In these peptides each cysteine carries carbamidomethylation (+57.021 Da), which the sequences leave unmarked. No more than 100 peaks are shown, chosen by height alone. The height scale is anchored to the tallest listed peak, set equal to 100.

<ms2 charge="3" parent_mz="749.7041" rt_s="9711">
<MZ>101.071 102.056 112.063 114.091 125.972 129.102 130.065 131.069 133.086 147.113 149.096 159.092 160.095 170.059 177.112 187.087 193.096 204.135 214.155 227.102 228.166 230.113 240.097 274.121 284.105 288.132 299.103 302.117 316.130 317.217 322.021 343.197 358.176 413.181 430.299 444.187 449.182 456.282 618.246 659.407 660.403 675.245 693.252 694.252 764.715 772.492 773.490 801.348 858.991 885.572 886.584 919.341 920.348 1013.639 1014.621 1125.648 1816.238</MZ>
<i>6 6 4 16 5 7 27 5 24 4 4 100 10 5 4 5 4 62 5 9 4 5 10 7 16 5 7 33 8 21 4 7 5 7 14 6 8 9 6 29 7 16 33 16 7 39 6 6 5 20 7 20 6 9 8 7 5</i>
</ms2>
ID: (ac)-VCFEDPEWEQLITQLLGK (confidence 90%)
Modifications: acetylation on the N-terminus; Elemental formula: C102H155N23O32S; Mass error: -1.1 ppm; Intensity explained: 77%; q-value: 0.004; Source protein: Myb-binding protein 1A (Mybbp1a, Q7TPV4); Order not shown by the fragments: V1-C2, E4-D5, P6-E7, W8-E9, T13-Q14
Annotation:
147.113,y1
204.135,y2
317.217,y3
430.299,y4
659.407,y6
772.492,y7
885.572,y8
1013.639,y9
302.117,b2
449.182,b3
693.252,b5
919.341,b7
129.102,y1-H2O
1125.648,y10-NH3
284.105,b2-H2O
675.245,b5-H2O
114.091,a1
274.121,a2
227.102,internal PE
230.113,internal TQ
288.132,internal EW-CO
316.130,internal EW
343.197,internal ITQ
413.181,internal PEW
444.187,internal WEQ
456.282,internal QLIT
101.071,imm. Q
102.056,imm. E
159.092,imm. W
160.095,imm. W isotope
694.252,b5 isotope
773.490,y7 isotope
886.584,y8 isotope
920.348,b7 isotope

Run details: The sample is from Mus musculus. Sample conditions: strain: E14 embryonic stem cells; material: nuclear extract; genotype: endogenous N-terminal FLAG-HA-tagged Kat6b; treatment: FLAG affinity purification, bait KAT6B; extract: anti-FLAG pull-down eluate, in-gel trypsin digest. Cleavage enzyme: trypsin. Tandem mass spectra were obtained on Orbitrap Fusion Lumos by means of HCD fragmentation.